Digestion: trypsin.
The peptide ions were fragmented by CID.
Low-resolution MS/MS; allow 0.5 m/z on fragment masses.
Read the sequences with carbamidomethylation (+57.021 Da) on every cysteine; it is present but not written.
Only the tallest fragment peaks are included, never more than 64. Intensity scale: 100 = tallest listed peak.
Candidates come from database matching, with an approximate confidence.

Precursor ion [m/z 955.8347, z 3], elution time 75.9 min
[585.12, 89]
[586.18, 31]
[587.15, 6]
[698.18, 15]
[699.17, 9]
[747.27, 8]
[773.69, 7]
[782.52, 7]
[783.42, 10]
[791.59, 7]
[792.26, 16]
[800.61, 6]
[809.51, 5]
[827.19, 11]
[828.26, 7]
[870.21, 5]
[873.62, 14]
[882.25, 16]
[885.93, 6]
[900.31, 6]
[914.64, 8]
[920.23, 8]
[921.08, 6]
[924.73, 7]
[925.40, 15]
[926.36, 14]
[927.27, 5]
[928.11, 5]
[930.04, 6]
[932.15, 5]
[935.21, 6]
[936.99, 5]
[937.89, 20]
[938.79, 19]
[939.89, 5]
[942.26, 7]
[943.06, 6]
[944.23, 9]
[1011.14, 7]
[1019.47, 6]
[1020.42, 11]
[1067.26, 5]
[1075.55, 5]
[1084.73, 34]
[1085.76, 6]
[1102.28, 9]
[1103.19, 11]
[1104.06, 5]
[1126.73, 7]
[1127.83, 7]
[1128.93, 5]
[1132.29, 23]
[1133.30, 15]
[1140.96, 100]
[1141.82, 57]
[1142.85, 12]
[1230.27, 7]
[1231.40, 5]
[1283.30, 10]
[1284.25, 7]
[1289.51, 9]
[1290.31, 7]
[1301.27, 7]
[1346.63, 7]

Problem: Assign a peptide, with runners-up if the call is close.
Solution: AFISHNLSLGDQPLAAQFQEIPAELR [0.99]

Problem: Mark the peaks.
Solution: y5 at 585.12, y5 isotope at 586.18, y6 at 698.18, y6 isotope at 699.17, b14++ at 747.27, y14++ at 792.26, y7 at 827.19, y7 isotope at 828.26, b8 at 870.21, b17++ at 882.25, b19++ at 1020.42, b20++ at 1084.73, y9 at 1102.28, b21++ at 1140.96, b12 at 1283.30, b12 isotope at 1284.25, b24++ at 1289.51

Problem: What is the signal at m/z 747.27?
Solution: m/z 747.27: b14++, the first 14 residues (AFISHNLSLGDQPL), charge 2+.

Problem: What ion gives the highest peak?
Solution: The peak at m/z 1140.96 comes from b21++, that is, the first 21 residues (AFISHNLSLGDQPLAAQFQEI), charge 2+.

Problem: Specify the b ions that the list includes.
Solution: b8, b12, b14, b17, b19, b20, b21 and b24.